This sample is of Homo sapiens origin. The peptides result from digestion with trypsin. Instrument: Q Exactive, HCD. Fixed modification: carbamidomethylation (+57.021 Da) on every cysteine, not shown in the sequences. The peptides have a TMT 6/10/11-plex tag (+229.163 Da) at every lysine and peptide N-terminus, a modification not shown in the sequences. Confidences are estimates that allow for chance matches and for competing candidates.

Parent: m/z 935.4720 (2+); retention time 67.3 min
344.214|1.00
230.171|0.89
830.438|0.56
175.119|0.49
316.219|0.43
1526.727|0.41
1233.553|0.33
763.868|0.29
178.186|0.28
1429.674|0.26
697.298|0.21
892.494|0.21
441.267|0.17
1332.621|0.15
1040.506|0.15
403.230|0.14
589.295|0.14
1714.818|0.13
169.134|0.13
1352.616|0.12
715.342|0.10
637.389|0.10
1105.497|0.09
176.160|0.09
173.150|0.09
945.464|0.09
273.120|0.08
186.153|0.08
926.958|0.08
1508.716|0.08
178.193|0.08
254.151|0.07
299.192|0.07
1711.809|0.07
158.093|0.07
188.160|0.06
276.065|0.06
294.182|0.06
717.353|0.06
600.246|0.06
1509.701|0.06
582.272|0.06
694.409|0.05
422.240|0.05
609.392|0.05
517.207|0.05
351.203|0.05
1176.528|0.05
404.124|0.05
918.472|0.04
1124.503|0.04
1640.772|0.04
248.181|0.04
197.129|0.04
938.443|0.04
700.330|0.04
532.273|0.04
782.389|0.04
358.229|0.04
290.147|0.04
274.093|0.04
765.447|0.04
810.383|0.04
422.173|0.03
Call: NPPVGACDLQGELDR 99%
Calculated mass: 1868.9254 Da; Share of listed intensity explained: 79%; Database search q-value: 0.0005; Protein match: Nucleoside diphosphate-linked moiety X motif 6 (NUDT6, P53370); Position in protein: 38-52; Protein's organism: Homo sapiens; Observed mass: 1868.929 Da; Order not shown by the fragments: none
Peak annotations:
344.214|1.00 "b1"
230.171|0.89 "tag ion"
830.438|0.56 "y7"
175.119|0.49 "y1"
316.219|0.43 "a1"
1526.727|0.41 "y14"
1233.553|0.33 "y11"
763.868|0.29 "y14(2+)"
178.186|0.28 "?"
1429.674|0.26 "y13"
697.298|0.21 "?"
892.494|0.21 "?"
441.267|0.17 "b2"
1332.621|0.15 "y12"
1040.506|0.15 "b8"
403.230|0.14 "y3"
589.295|0.14 "y5"
1714.818|0.13 "?"
169.134|0.13 "int PV-28"
1352.616|0.12 "?"
715.342|0.10 "y13(2+)"
637.389|0.10 "b4"
1105.497|0.09 "y9"
176.160|0.09 "?"
173.150|0.09 "?"
945.464|0.09 "y8"
273.120|0.08 "y2-17"
186.153|0.08 "?"
926.958|0.08 "parent-17(2+)"
1508.716|0.08 "y14-18"
178.193|0.08 "?"
254.151|0.07 "int PVG"
299.192|0.07 "?"
1711.809|0.07 "?"
158.093|0.07 "y1-17"
188.160|0.06 "?"
276.065|0.06 "int CD"
294.182|0.06 "int PPV"
717.353|0.06 "y6"
600.246|0.06 "int PVGACD"
1509.701|0.06 "y14-17"
582.272|0.06 "int PPVGAC"
694.409|0.05 "b5"
422.240|0.05 "int PPVGA"
609.392|0.05 "a4"
517.207|0.05 "int CDLQ"
351.203|0.05 "int PPVG"
1176.528|0.05 "y10"
404.124|0.05 "int GACD"
918.472|0.04 "?"
1124.503|0.04 "?"
1640.772|0.04 "?"
248.181|0.04 "?"
197.129|0.04 "int PV"
938.443|0.04 "?"
700.330|0.04 "y6-17"
532.273|0.04 "y4"
782.389|0.04 "?"
358.229|0.04 "?"
290.147|0.04 "y2"
274.093|0.04 "?"
765.447|0.04 "b6"
810.383|0.04 "?"
422.173|0.03 "?"